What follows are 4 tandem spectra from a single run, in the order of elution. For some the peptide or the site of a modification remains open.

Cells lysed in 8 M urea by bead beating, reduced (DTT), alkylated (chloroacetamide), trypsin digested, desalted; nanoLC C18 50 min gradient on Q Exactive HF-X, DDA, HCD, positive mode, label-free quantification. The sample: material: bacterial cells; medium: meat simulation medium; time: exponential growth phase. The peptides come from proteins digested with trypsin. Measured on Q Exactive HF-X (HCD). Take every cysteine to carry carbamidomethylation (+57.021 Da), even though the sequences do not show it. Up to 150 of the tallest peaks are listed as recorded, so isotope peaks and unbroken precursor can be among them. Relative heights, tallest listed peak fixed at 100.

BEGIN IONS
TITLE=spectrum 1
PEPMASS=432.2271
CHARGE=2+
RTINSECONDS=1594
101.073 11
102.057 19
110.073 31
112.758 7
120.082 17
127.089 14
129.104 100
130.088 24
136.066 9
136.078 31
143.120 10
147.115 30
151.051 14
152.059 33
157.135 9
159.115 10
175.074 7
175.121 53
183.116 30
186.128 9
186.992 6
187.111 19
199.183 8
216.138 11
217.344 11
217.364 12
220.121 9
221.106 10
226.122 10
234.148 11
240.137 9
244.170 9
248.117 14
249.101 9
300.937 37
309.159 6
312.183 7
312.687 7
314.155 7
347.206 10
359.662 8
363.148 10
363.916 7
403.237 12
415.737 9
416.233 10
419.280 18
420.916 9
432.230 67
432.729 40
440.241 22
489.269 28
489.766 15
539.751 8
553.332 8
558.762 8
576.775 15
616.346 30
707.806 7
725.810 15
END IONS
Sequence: not identified

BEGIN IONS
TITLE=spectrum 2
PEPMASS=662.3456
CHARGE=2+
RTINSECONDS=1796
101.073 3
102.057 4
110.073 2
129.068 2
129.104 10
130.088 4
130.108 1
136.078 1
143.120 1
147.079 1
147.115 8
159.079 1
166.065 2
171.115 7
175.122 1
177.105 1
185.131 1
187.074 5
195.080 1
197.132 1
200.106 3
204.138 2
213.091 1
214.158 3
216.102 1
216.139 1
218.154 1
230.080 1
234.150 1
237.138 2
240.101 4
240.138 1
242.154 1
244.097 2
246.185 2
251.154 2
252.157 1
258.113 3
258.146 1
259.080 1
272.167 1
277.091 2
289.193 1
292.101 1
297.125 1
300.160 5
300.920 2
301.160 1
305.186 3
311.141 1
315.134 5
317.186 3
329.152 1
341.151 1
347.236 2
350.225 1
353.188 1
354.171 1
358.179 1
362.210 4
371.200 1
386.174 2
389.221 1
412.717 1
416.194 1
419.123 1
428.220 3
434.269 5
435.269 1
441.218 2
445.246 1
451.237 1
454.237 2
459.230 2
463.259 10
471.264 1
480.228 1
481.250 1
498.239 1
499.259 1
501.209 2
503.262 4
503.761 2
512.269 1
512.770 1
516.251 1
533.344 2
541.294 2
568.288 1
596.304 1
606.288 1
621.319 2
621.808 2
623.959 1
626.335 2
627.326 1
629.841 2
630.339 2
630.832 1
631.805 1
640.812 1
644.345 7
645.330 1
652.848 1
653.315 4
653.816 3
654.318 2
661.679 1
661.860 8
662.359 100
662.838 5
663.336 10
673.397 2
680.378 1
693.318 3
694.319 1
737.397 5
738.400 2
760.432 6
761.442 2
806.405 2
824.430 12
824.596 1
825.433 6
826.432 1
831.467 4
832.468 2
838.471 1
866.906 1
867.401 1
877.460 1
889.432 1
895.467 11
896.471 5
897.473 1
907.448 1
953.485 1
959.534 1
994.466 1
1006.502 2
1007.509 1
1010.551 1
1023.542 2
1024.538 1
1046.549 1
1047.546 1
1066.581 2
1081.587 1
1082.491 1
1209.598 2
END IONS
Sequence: LGEQASGM(ox)VSTVK selected as M+1 (confidence 90%)
Peak labels:
m/z 101.073: imm Q
m/z 102.057: imm E
m/z 129.104: y1-H2O
m/z 130.088: y1-NH3
m/z 130.108: y1-H2O iso1
m/z 143.120: a2
m/z 147.115: y1
m/z 171.115: b2
m/z 216.102: int ASG
m/z 246.185: y2
m/z 272.167: a3
m/z 292.101: int SGM(ox)
m/z 297.125: int GEQ-H2O
m/z 300.160: b3
m/z 311.141: int EQA-H2O
m/z 315.134: int GEQ
m/z 329.152: int EQA
m/z 347.236: y3
m/z 386.174: int GEQA
m/z 412.717: y8^2+
m/z 428.220: b4
m/z 434.269: y4
m/z 435.269: y4 iso1
m/z 471.264: a5
m/z 481.250: b5-H2O
m/z 499.259: b5
m/z 503.262: y10-H2O^2+
m/z 503.761: y10-H2O^2+ iso1
m/z 512.269: y10^2+
m/z 512.770: y10^2+ iso1
m/z 629.841: prec-CH4SO^2+
m/z 630.339: prec-CH4SO^2+ iso1
m/z 673.397: y7-CH4SO
m/z 680.378: y6
m/z 737.397: y7
m/z 738.400: y7 iso1
m/z 760.432: y8-CH4SO
m/z 761.442: y8-CH4SO iso1
m/z 824.430: y8
m/z 825.433: y8 iso1
m/z 826.432: y8 iso2
m/z 831.467: y9-CH4SO
m/z 832.468: y9-CH4SO iso1
m/z 877.460: y9-H2O
m/z 895.467: y9
m/z 896.471: y9 iso1
m/z 897.473: y9 iso2
m/z 959.534: y10-CH4SO
m/z 1006.502: y10-NH3
m/z 1007.509: y10-NH3 iso1
m/z 1209.598: y12

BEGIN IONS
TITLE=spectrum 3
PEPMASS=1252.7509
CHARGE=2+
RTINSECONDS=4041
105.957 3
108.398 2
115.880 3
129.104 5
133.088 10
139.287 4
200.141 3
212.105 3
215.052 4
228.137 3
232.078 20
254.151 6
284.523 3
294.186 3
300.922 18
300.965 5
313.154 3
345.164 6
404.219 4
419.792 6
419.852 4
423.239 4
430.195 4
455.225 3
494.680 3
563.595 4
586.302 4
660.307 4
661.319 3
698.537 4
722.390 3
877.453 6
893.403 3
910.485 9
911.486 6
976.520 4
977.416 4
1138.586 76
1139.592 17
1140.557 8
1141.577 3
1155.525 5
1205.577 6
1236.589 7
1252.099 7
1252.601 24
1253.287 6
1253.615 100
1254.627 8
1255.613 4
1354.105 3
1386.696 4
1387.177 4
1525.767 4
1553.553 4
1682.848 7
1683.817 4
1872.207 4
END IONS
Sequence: unidentified

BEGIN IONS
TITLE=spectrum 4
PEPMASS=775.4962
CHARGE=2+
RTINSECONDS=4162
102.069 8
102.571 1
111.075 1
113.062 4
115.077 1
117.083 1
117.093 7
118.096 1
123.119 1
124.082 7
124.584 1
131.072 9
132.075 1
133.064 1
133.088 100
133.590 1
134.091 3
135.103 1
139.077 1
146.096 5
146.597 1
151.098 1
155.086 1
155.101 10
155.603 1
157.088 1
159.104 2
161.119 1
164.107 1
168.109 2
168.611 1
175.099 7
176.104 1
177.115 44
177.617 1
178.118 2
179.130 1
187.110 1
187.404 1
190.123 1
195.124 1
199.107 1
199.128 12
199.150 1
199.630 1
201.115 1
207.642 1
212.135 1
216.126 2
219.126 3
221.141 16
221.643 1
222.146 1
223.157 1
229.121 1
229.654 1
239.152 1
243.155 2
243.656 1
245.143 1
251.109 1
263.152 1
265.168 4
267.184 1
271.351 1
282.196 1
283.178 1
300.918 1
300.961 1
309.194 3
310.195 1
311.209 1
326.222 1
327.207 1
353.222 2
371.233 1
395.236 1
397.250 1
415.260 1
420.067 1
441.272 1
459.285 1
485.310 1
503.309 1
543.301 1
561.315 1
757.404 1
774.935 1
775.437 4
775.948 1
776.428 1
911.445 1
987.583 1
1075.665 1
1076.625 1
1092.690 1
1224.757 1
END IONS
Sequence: no reliable match